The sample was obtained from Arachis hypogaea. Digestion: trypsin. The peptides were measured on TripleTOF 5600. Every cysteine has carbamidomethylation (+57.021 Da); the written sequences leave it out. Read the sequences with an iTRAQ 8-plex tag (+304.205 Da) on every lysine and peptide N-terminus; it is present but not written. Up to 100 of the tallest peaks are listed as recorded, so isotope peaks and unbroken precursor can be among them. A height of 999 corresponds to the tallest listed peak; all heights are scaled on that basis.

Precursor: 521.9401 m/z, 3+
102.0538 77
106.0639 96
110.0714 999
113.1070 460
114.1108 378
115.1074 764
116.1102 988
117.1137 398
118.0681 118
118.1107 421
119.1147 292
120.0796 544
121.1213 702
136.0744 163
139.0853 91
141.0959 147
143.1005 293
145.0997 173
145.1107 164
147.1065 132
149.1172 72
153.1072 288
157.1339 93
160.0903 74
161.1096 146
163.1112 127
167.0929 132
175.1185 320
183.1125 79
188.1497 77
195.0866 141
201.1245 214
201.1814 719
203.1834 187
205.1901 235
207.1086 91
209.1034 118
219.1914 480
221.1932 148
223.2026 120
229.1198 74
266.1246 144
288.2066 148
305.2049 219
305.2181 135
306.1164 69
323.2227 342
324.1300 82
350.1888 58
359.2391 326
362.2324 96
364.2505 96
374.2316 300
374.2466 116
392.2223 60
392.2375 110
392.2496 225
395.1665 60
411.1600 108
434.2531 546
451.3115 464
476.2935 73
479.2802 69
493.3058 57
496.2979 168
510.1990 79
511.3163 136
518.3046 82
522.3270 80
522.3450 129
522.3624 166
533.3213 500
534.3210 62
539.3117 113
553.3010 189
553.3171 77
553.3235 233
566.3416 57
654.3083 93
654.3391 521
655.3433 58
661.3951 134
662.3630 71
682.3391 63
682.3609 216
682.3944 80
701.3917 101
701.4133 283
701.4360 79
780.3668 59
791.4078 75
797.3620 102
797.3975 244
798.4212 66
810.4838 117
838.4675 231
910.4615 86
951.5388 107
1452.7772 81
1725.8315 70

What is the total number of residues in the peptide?
The peptide is 11 residues long.

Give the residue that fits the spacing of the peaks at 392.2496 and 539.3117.
Between the peaks lies a gap of 147.0621, matching phenylalanine (F), for which the residue mass is 147.0684.

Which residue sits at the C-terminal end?
That is arginine (R).

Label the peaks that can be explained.
102.0538 (imm E); 110.0714 (imm H); 113.1070 (reporter); 114.1108 (reporter); 115.1074 (reporter); 116.1102 (reporter); 117.1137 (reporter); 118.1107 (reporter); 119.1147 (reporter); 121.1213 (reporter); 175.1185 (y1+); 266.1246 (internal GHA); 288.2066 (y2+); 306.1164 (internal EGH-H2O); 324.1300 (internal EGH); 359.2391 (y3+); 364.2505 (a1+); 392.2496 (b1+); 395.1665 (internal EGHA); 479.2802 (y4-NH3+); 496.2979 (y4+); 511.3163 (a2+); 539.3117 (b2+); 553.3235 (y5+); 654.3391 (b3+); 655.3433 (b3+ iso1); 682.3609 (y6+); 780.3668 (y7-NH3+); 797.3975 (y7+); 910.4615 (y8+)

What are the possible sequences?
#1 SFN(+0.98)LDEGHALR 0.99

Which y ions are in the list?
y1, y2, y3, y4, y5, y6, y7 and y8.

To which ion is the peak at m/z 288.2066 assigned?
The ion at m/z 288.2066 is y2+, corresponding to the last 2 residues (LR), charge 1+.

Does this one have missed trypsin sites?
None.

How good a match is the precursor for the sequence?
Calc. m/z 521.9405, error -0.7 ppm.